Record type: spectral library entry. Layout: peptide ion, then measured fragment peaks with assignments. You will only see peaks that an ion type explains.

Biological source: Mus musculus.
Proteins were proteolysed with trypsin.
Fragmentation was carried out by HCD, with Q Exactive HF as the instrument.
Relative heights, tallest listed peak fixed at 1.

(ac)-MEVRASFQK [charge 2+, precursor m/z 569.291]
101.071: 0.269 [Q immonium]
102.055: 0.312 [E immonium]
104.053: 0.173 [M immonium]
120.081: 0.539 [F immonium]
129.102: 0.988 [y1-H2O]
130.087: 0.626 [y1-NH3]
146.064: 0.249 [a1]
147.113: 1.000 [y1]
174.059: 0.223 [b1]
258.145: 0.221 [y2-NH3]
418.244: 0.143 [y7++]
560.779: 0.287 [prec-NH3++]
716.339: 0.228 [b6]
835.411: 0.272 [a7]
863.410: 0.571 [b7]
991.470: 0.387 [b8]
Conf.: confident

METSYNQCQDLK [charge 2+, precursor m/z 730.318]
102.056: 0.054 [E immonium]
104.053: 0.595 [M immonium]
129.102: 0.257 [y1-H2O]
130.086: 0.182 [y1-NH3]
136.076: 0.330 [Y immonium]
147.113: 0.332 [y1]
233.096: 0.834 [a2]
243.109: 0.055 [int(NQ)]
260.198: 0.265 [y2]
261.091: 1.000 [b2]
334.142: 0.055 [a3]
344.129: 0.098 [b3-H2O]
347.102: 0.092 [int(CQD)]
362.140: 0.186 [b3]
375.223: 0.161 [y3]
431.164: 0.116 [b4-H2O]
503.284: 0.051 [y4]
606.292: 0.342 [y5]
716.344: 0.092 [y6-H2O]
717.323: 0.177 [y6-NH3]
721.313: 0.091 [prec-H2O++]
734.351: 0.198 [y6]
831.371: 0.130 [y7-NH3]
848.393: 0.770 [y7]
1011.460: 0.575 [y8]
1098.494: 0.665 [y9]
1182.502: 0.092 [y10-NH3]
1199.538: 0.789 [y10]
1328.574: 0.109 [y11]
Conf.: confident